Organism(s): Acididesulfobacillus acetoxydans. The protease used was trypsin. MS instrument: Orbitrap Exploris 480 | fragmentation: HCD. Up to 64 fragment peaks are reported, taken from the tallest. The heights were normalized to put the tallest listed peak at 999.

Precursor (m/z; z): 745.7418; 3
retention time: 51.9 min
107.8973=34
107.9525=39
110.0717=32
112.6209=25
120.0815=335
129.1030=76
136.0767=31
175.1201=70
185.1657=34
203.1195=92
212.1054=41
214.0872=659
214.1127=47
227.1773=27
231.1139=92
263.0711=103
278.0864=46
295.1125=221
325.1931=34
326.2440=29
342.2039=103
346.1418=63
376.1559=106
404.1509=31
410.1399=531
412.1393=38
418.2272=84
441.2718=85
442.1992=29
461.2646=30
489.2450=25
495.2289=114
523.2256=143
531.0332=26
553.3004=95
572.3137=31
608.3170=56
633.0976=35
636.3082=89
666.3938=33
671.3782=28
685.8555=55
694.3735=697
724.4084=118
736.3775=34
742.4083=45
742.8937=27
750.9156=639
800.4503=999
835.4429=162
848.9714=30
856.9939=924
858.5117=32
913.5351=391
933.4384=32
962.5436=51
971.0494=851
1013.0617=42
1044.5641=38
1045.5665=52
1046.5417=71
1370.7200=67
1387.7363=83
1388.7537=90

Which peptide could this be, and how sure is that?
FM[+15.9949]DLLVLPNILDVFERER
How sure: secure

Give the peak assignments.
imm F = 120.0815 | y1 = 175.1201 | PN internal = 212.1054 | LL internal = 227.1773 | b2-CH4SO = 231.1139 | M[+15.9949]D internal = 263.0711 | b2 = 295.1125 | LLV internal = 326.2440 | DLL internal = 342.2039 | b3-CH4SO = 346.1418 | M[+15.9949]DL internal = 376.1559 | b3 = 410.1399 | y6++ = 418.2272 | DLLV internal = 441.2718 | a4 = 495.2289 | b4 = 523.2256 | PNILD internal = 553.3004 | b5-CH4SO = 572.3137 | a5 = 608.3170 | b5 = 636.3082 | b6-CH4SO = 671.3782 | y11-NH3++ = 685.8555 | y11++ = 694.3735 | parent-CH4SO+++ = 724.4084 | y5 = 736.3775 | y12-NH3++ = 742.4083 | y12++ = 750.9156 | y13++ = 800.4503 | y6 = 835.4429 | y14++ = 856.9939 | y15++ = 913.5351 | y7-NH3 = 933.4384 | y16-NH3++ = 962.5436 | y16++ = 971.0494 | y17++ = 1044.5641 | y11-NH3 = 1370.7200 | y11 = 1387.7363

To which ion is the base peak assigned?
m/z 800.4503 = y13++; the last 13 residues (VLPNILDVFERER), charge 2+.

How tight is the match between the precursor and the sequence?
Calculated m/z 745.7329 implies an error of +11.9 ppm.

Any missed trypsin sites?
Missed after R16; count 1.